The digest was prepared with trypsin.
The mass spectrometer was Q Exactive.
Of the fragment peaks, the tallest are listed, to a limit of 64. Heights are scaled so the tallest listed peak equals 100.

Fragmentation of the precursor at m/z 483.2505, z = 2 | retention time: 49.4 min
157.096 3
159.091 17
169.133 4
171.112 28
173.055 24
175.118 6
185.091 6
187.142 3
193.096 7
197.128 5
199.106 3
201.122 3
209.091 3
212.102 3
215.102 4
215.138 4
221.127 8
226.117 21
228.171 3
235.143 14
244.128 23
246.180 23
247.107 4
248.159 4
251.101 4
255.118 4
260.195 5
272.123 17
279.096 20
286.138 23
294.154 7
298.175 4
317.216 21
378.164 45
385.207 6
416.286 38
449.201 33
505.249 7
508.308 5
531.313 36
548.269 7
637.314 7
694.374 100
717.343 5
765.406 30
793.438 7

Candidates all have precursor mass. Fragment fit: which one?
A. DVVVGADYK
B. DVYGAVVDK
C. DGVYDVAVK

Candidate C. Looking at matched b and y ions, we get 1 for A, 3 for B and 8 for C.

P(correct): 99%
Fragment matches: int(GV) 157.10; int(VA) 171.11; b2 173.06; int(DV) 215.10; y2-H2O 228.17; a3 244.13; y2 246.18; int(YD-CO) 251.10; b3 272.12; int(YD) 279.10; int(DVA) 286.14; y3 317.22; int(VYD) 378.16; int(DVAV) 385.21; y4 416.29; int(YDVA) 449.20; y5 531.31; y6 694.37; y7 793.44